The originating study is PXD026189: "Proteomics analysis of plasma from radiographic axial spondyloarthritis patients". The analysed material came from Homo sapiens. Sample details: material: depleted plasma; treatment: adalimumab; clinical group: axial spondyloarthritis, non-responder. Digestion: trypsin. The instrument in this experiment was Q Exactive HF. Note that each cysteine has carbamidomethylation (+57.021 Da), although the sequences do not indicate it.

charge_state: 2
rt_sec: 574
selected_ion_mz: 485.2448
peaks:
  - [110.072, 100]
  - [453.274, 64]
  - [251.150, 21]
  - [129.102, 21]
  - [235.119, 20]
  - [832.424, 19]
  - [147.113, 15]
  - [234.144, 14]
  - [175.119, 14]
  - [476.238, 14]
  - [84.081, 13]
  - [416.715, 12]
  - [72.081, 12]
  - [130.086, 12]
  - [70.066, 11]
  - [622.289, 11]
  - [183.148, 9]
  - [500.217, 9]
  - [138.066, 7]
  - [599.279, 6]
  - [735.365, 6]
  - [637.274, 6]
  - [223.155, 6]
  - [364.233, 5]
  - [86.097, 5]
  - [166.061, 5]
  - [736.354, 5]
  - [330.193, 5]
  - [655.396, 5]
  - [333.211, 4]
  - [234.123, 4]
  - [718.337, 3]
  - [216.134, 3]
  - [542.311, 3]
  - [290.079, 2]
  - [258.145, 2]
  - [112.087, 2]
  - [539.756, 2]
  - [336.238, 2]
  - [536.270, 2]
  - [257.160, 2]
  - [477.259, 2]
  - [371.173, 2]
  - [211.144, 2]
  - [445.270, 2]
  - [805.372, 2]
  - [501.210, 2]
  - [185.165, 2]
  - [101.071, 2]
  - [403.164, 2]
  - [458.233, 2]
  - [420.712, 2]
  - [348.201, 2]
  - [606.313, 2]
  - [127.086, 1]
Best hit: HPICEVSK, 0.99
Mods: only the fixed ones; Calculated monoisotopic mass: 968.4750 Da; Share of listed intensity explained: 67%; Species: Homo sapiens; Precursor neutral mass: 968.475 Da; Specificity: one end was not made by the enzyme; Stretches of unproven order: C4-E5
Identified fragments:
  110.072 H immonium
  129.102 y(1)-18
  235.119 b(2)
  832.424 y(7)
  147.113 y(1)
  234.144 y(2)
  476.238 prec-18(2+)
  84.081 K-17 immonium
  416.715 y(7)(2+)
  72.081 V immonium
  130.086 y(1)-17
  70.066 P immonium
  622.289 y(5)
  183.148 int PI-28
  500.217 int PICE
  735.365 y(6)
  637.274 b(5)
  86.097 L/I immonium
  736.354 b(6)
  330.193 b(3)-18
  333.211 y(3)
  718.337 b(6)-18
  216.134 y(2)-18
  290.079 int CE
  371.173 int PIC
  211.144 int PI
  805.372 b(7)-18
  403.164 int ICE
  348.201 b(3)